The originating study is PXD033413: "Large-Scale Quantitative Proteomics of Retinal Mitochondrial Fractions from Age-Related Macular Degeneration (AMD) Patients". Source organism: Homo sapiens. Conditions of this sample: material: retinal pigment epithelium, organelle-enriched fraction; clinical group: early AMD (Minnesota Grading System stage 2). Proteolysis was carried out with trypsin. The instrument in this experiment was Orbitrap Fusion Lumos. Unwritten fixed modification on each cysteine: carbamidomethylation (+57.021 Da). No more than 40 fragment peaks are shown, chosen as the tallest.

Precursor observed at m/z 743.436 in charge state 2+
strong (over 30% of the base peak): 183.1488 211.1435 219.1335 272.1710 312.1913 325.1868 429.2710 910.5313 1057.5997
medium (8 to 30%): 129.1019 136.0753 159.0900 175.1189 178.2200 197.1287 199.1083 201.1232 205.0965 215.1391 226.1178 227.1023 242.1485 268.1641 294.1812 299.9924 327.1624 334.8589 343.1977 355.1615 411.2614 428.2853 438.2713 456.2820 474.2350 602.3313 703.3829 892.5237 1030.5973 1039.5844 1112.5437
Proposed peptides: {"AGLTLKPQTFPLTV": 0.90}
PTMs: none; Calculated mass: 1484.8603 Da; Intensity explained: 66%; Bonds covered: 6 of 13; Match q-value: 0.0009; Peptide ends: one end was not made by the enzyme
Fragment matches:
1057.5997 → b10
219.1335 → y2
211.1435 → int. PL
183.1488 → int. PL-CO
312.1913 → int. PLT
429.2710 → y4
910.5313 → b9
325.1868 → b4-H2O
411.2614 → y4-H2O
343.1977 → b4
1039.5844 → b10-H2O
294.1812 → int. PLT-H2O
428.2853 → a5
456.2820 → b5
201.1232 → y2-H2O
474.2350 → int. PQTF
438.2713 → b5-H2O
892.5237 → b9-H2O
215.1391 → int. LT
1030.5973 → y9
242.1485 → b3
226.1178 → int. PQ
197.1287 → int. LT-H2O